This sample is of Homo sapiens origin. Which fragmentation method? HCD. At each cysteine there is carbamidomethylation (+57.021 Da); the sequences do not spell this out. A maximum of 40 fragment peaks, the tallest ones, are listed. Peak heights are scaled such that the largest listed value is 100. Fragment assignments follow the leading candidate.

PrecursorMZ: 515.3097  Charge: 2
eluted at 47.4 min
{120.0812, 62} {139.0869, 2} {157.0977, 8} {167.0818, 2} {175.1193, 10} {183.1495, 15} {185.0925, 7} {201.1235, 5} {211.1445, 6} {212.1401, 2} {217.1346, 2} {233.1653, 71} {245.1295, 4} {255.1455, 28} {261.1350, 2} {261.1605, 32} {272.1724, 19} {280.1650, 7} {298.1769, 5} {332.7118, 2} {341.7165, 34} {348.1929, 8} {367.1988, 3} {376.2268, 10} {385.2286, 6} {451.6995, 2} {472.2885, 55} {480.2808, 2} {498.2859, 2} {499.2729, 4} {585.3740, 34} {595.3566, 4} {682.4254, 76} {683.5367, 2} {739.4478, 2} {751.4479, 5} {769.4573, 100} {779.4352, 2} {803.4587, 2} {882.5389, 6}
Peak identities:
120.0812,immonium F
157.0977,int SP-CO
167.0818,int SP-H2O
175.1193,y1
183.1495,int PI-CO
185.0925,int SP
201.1235,int LS
211.1445,int PI
233.1653,a2
255.1455,y2-NH3
261.1605,b2
272.1724,y2
280.1650,int LSP-H2O
298.1769,int LSP
332.7118,y6-H2O²⁺
341.7165,y6²⁺
348.1929,b3
376.2268,y7-H2O²⁺
385.2286,y7²⁺
472.2885,y4
585.3740,y5
682.4254,y6
751.4479,y7-H2O
769.4573,y7
882.5389,y8
Assignment: FLSPISLPR
Est. probability: 99%
Next best: none
Modified residues: none; Elemental formula: C49H80N12O12; Calculated monoisotopic mass: 1028.6019 Da; Intensity explained: 95%; Bonds covered: 7 of 8; Measured neutral mass: 1028.605 Da